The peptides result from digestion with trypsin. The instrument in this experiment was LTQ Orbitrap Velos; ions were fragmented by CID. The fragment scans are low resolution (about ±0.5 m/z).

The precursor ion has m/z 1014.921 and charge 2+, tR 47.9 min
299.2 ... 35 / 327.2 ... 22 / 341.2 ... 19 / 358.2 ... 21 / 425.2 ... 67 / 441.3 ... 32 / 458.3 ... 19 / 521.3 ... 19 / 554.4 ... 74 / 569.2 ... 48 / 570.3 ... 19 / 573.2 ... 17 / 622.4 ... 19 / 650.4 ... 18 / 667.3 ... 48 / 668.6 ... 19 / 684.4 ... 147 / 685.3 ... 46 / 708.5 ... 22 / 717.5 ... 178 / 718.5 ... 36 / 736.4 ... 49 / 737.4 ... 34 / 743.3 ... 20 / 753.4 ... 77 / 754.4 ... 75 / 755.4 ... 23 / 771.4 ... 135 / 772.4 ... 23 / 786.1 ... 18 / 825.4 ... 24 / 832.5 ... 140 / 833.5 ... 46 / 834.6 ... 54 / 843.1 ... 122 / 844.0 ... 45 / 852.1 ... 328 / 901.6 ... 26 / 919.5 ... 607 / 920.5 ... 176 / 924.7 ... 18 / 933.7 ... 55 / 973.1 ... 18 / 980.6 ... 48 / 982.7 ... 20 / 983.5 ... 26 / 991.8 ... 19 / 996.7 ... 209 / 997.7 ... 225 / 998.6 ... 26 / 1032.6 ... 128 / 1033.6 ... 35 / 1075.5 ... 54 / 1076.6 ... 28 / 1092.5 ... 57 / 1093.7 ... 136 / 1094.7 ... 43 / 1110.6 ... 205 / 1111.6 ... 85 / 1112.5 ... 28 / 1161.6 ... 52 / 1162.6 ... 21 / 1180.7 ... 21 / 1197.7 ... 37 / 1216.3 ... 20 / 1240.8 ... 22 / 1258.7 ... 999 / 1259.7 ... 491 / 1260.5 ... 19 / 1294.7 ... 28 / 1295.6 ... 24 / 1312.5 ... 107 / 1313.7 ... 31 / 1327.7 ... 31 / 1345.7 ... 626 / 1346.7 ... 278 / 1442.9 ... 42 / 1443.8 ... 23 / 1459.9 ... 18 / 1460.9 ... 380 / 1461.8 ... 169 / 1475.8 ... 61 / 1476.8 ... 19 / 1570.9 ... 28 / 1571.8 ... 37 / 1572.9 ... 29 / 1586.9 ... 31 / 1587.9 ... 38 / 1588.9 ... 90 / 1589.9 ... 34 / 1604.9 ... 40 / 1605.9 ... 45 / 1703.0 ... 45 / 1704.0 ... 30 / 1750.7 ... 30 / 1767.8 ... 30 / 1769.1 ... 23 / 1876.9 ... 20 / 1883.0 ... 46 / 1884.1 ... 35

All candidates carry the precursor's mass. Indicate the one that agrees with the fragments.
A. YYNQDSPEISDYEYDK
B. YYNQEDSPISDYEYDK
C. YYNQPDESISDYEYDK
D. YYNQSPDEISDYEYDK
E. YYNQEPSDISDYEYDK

YYNQDSPEISDYEYDK, option A. Match counts for b and y ions: 27 for A, 23 for B, 22 for C, 24 for D and 22 for E.

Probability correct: 99%
Peak identities: y3 425.2; y4 554.4; y5 717.5; y6 832.5; y7 919.5; y8 1032.6; y9 1161.6; y10 1258.7; y11 1345.7; y12 1460.9; y13 1588.9; y14++ 852.1; b2 327.2; b3 441.3; b4 569.2; b5 684.4; b6 771.4; b8 997.7; b9 1110.6; b10 1197.7; b11 1312.5; b12 1475.8; b13 1604.9; b14 1767.8; y7-H2O 901.6; y11-H2O 1327.7; y13-NH3 1571.8; y14-H2O++ 843.1; b5-NH3 667.3; b6-H2O 753.4; b8-NH3 980.6; b9-NH3 1093.7; b10-NH3 1180.7; b11-H2O 1294.7; b13-H2O 1586.9; b14-NH3 1750.7; a2 299.2; b4 iso1 570.3; b5 iso1 685.3; y5 iso1 718.5; b6 iso1 772.4; y6 iso1 833.5; y7 iso1 920.5; b8 iso1 998.6; y8 iso1 1033.6; b9-NH3 iso1 1094.7; b9 iso1 1111.6; y9 iso1 1162.6; y10 iso1 1259.7; y11 iso1 1346.7; y12 iso1 1461.8; b12 iso1 1476.8; y13-NH3 iso1 1572.9; y13 iso1 1589.9; b13 iso1 1605.9